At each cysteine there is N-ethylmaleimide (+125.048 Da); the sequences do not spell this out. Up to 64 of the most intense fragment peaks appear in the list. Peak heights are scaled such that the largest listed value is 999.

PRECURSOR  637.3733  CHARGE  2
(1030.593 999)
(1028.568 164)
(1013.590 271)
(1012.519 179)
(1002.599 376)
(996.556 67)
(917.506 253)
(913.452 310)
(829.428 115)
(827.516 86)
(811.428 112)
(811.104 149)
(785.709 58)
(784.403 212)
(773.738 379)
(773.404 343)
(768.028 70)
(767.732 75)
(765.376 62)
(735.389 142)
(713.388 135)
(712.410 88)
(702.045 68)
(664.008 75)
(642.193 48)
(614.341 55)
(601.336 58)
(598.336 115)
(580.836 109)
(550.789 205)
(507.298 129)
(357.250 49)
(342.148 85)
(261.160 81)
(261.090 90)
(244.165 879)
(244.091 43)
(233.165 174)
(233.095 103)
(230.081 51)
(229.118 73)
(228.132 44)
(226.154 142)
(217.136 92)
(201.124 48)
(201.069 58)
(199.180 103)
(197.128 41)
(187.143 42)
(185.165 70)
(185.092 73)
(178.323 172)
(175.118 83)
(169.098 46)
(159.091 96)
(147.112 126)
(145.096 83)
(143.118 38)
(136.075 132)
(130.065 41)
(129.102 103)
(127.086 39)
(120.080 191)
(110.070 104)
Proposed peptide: LFWSRINIPK
Reliability: near certain
Runners-up: n/a
Modified residues: none | Formula: C62H96N16O13 | Precursor error: -1.7 ppm | Share of listed intensity explained: 41% | Bonds covered: 6 of 9 | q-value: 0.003
Annotation: 1030.593 [b8]; 244.165 [y2]; 1013.590 [y8]; 917.506 [b7]; 120.080 [immonium F]; 233.165 [a2]; 226.154 [y2-H2O]; 507.298 [y8 2+]; 147.112 [y1]; 580.836 [y9 2+]; 129.102 [y1-H2O]; 159.091 [immonium W]; 827.516 [y7]; 261.160 [b2]; 996.556 [y8-NH3]; 357.250 [y3]

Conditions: The study covers Yarrowia lipolytica and Rhodotorula toruloides. The sample: strain: IFO0880; material: cells; method: label-free data-dependent acquisition, Orbitrap Fusion Lumos. The peptides come from proteins digested with trypsin. Ions fragmented via HCD.